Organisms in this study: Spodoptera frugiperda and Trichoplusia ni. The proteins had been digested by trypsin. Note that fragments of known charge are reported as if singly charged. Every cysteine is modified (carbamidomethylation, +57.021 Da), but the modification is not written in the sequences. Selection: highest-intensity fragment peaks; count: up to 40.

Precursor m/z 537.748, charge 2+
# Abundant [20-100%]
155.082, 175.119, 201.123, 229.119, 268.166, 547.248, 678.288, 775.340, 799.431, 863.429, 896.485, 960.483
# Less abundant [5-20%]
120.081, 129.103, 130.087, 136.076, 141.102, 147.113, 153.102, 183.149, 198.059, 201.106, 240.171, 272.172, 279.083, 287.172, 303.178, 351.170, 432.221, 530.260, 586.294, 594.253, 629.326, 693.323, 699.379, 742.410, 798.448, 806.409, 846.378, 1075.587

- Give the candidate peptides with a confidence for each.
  {"DLAPMDEQR": 0.99}

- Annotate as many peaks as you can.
  175.119 [y1] | 201.123 [a2] | 229.119 [b2] | 303.178 [y2] | 432.221 [y3] | 547.248 [y4] | 678.288 [y5] | 775.340 [y6] | 846.378 [y7]

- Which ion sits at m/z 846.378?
  m/z 846.378 corresponds to y7, i.e. the last 7 residues (APMDEQR), charge 1+.